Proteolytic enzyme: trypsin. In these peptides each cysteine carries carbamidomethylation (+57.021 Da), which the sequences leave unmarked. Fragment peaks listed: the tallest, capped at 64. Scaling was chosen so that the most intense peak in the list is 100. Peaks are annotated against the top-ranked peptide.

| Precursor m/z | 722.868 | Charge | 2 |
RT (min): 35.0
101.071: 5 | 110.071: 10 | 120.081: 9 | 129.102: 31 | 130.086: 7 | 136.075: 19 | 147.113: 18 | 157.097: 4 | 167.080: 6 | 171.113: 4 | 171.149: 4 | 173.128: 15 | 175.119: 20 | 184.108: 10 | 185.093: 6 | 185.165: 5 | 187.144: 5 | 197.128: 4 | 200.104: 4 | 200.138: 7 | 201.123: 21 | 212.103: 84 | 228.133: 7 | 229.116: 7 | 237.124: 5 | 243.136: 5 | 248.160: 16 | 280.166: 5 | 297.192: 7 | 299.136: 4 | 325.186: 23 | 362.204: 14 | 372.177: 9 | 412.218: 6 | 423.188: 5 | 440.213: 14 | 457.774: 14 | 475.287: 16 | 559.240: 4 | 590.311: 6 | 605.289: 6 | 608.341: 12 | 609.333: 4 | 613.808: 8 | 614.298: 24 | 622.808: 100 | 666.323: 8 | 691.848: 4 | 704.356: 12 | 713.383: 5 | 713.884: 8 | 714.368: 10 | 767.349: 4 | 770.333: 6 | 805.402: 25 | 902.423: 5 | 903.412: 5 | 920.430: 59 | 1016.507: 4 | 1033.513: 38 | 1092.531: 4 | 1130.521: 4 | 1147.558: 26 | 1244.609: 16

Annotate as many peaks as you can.
m/z 129.102: y(1)-H2O
m/z 130.086: y(1)-NH3
m/z 147.113: y(1)
m/z 157.097: internal-SP-CO
m/z 167.080: internal-SP-H2O
m/z 173.128: a(2)
m/z 184.108: internal-PN-CO
m/z 185.093: internal-SP
m/z 200.138: internal-NI-CO
m/z 201.123: b(2)
m/z 212.103: internal-PN
m/z 228.133: internal-NI
m/z 229.116: internal-ID
m/z 248.160: y(2)
m/z 280.166: b(3)-H2O
m/z 299.136: internal-SPN
m/z 325.186: internal-PNI
m/z 362.204: y(3)
m/z 412.218: b(4)
m/z 440.213: internal-PNID
m/z 475.287: y(4)
m/z 590.311: y(5)
m/z 613.808: y(11)-H2O^2
m/z 614.298: y(11)-NH3^2
m/z 622.808: y(11)^2
m/z 666.323: y(12)^2
m/z 704.356: y(6)
m/z 805.402: y(7)
m/z 902.423: y(8)-H2O
m/z 920.430: y(8)
m/z 1033.513: y(9)
m/z 1130.521: y(10)-NH3
m/z 1147.558: y(10)
m/z 1244.609: y(11)

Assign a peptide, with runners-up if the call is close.
LSPNIDTNDLNTK - very high

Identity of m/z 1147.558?
The ion observed at m/z 1147.558 is y(10). It represents the last 10 residues (NIDTNDLNTK), charge 1+.

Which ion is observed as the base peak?
The peak at m/z 622.808 is assigned to y(11)^2, which represents the last 11 residues (PNIDTNDLNTK), charge 2+.

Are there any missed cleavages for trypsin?
No missed sites.

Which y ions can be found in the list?
y1, y2, y3, y4, y5, y6, y7, y8, y9, y10, y11 and y12.